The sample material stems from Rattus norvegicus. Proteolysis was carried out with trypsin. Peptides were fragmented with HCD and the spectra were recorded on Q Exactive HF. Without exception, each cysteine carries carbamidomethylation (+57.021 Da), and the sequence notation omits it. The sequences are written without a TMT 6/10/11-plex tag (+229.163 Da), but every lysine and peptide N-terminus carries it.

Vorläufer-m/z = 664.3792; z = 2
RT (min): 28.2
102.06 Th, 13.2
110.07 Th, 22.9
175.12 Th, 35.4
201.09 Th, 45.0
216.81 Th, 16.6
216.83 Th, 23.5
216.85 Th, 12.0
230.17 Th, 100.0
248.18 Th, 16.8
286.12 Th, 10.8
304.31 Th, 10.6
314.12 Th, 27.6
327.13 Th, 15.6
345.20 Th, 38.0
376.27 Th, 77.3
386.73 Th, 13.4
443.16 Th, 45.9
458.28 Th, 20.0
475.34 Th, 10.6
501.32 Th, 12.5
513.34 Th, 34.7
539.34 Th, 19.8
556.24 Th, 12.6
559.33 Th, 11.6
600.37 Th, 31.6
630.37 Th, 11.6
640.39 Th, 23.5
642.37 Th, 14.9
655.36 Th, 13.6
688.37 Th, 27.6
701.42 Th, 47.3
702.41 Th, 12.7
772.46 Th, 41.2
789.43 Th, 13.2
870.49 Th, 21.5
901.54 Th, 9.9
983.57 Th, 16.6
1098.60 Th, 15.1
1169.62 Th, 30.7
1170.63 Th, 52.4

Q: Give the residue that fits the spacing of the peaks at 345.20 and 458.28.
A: The gap is 113.08, which matches leucine or isoleucine (L/I), residue mass 113.08.

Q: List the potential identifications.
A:
1. DLTETYK: 0.99

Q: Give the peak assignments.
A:
376.27 y1 +K
539.34 y2 +Y
640.39 y3 +T
870.49 y5 +TE
983.57 y6 +L
345.20 b1 +D
458.28 b2 +L
559.33 b3 +T
688.37 b4 +E
789.43 b5 +T
102.06 immonium E
230.17 cleaved tag